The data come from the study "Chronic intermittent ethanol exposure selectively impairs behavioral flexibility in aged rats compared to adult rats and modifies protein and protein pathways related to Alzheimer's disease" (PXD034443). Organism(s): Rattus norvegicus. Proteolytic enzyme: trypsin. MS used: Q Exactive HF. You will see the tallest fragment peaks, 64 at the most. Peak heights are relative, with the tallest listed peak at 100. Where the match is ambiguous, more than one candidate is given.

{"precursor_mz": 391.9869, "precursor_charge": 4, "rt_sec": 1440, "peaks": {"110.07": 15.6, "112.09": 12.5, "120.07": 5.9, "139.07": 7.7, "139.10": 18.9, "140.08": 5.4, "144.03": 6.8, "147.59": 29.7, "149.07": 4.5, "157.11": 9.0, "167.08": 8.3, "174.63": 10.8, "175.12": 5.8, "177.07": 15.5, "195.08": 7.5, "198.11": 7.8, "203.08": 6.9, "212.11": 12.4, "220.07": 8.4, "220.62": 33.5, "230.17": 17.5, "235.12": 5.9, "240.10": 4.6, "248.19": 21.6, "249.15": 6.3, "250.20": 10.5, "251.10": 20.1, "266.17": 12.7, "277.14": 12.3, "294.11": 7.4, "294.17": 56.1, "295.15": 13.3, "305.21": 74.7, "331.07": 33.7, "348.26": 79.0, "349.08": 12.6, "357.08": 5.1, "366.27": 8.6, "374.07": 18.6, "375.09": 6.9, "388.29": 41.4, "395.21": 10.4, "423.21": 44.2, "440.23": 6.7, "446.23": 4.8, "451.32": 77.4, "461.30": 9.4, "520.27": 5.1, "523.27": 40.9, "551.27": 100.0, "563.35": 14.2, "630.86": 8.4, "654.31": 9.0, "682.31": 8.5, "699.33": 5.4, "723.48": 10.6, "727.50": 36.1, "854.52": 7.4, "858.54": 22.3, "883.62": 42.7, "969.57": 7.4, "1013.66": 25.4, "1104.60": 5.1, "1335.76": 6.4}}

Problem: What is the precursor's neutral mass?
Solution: The value is 1563.918 Da, the product of (m/z − 1.00728) and 4.

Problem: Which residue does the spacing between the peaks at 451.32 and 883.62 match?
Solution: Measured gap 432.30 versus residue mass 432.30: a match to lysine (K) with a TMTpro tag.

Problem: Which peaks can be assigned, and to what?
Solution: y1 (451.32), y2 (883.62), b2 (294.17), b2 2+ (147.59), b3 (423.21), b3 2+ (212.11), b4 (551.27), b5 (682.31), y4-NH3 2+ (563.35), b2-NH3 (277.14), b2-NH3 2+ (139.07), a2 (266.17), a3 (395.21), a4 (523.27), a5 (654.31), imm(H) (110.07), imm(R-NH3) (112.09), tag ion (305.21)

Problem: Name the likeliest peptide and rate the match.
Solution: RHEQMK(tmtpro)K(tmtpro) (high)

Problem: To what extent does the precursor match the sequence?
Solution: Expected m/z 391.9864; deviation +1.3 ppm.